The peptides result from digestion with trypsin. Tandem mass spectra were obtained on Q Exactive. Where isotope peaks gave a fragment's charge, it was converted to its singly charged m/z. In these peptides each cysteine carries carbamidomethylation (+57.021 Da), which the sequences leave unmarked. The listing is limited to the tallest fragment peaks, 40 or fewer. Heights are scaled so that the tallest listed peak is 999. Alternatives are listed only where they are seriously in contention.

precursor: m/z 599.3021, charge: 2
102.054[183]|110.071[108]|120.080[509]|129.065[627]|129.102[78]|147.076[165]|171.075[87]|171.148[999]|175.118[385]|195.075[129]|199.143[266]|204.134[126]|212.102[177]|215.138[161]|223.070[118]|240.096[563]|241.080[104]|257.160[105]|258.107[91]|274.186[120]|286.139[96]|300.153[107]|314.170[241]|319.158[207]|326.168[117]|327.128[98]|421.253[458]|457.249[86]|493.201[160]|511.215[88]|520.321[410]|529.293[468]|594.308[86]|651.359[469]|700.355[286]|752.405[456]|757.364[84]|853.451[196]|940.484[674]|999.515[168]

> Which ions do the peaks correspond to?
- a1, 102.054
- imm. F, 120.080
- y1, 175.118
- b2-H2O, 240.096
- b2-NH3, 241.080
- y2-NH3, 257.160
- b2, 258.107
- y2, 274.186
- b3-H2O, 327.128
- y3, 421.253
- y4, 520.321
- y5, 651.359
- y6, 752.405
- y7, 853.451
- y8, 940.484

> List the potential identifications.
EQSTTMVFVR
Assignment confidence: almost certain
Lower-ranked matches: none close

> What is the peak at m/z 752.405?
Peak at m/z 752.405, assigned y6: the last 6 residues (TMVFVR), charge 1+.